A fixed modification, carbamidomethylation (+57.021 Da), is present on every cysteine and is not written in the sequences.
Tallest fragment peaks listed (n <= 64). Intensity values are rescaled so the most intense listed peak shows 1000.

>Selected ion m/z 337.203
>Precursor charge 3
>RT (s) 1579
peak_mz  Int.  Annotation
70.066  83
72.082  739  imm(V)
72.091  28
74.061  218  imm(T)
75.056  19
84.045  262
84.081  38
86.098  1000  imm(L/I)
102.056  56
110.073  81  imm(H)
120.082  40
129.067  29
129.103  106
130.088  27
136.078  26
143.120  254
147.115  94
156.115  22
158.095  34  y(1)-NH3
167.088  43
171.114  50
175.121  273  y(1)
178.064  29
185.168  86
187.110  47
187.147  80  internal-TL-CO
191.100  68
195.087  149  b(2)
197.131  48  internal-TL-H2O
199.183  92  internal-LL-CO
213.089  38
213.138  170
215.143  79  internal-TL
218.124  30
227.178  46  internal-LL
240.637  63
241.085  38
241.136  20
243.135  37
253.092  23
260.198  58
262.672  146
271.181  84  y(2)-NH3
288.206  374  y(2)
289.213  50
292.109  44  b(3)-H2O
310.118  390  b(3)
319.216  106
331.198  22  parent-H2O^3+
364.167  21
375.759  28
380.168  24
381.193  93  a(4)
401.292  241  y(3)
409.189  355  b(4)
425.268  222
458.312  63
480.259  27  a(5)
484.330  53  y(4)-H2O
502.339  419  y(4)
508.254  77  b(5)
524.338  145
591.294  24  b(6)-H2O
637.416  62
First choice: GHDVVTLLR [confident]
Modifications: none | Elemental formula: C44H76N14O13 | Monoisotopic mass: 1008.5716 Da | Share of listed intensity explained: 65% | Bond coverage: 7 of 8 | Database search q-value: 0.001 | Species: Homo sapiens | Observed mass: 1008.587 Da

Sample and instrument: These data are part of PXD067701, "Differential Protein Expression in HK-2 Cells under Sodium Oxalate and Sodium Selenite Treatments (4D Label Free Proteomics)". Species: Homo sapiens. Sample conditions: strain: HK-2; material: cells; treatment: sodium oxalate. The proteins were cleaved with trypsin. Spectra from Q Exactive, fragmentation method HCD.